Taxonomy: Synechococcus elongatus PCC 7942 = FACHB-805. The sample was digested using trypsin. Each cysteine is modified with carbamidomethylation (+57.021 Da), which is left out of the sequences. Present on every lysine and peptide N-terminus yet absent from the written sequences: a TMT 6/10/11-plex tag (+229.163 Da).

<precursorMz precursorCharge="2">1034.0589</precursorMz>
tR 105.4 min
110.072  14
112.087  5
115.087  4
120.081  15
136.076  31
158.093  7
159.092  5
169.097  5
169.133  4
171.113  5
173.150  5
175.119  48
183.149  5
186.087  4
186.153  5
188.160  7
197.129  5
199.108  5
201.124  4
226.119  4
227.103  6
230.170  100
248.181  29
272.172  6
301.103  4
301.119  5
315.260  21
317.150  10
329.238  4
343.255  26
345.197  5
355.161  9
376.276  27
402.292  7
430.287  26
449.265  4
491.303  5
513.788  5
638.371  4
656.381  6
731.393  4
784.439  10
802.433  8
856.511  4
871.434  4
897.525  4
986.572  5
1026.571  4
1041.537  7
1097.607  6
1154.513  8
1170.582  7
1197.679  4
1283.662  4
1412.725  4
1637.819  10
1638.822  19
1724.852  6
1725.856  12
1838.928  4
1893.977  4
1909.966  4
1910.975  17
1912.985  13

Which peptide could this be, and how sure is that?
1) LSPEQIEAVATYVFDR (99%)

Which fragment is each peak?
112.087 (R-NH3 immonium), 120.081 (F immonium), 136.076 (Y immonium), 158.093 (y1-NH3), 175.119 (y1), 230.170 (cleaved tag), 315.260 (a1), 343.255 (b1), 355.161 (PEQ internal), 402.292 (a2), 430.287 (b2), 638.371 (b4-H2O), 656.381 (b4), 784.439 (b5), 871.434 (y7), 897.525 (b6), 1026.571 (b7), 1041.537 (y9), 1097.607 (b8), 1170.582 (y10), 1283.662 (y11), 1637.819 (y14), 1638.822 (y14 isotope), 1724.852 (y15), 1725.856 (y15 isotope)

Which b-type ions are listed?
b1, b2, b4, b5, b6, b7 and b8.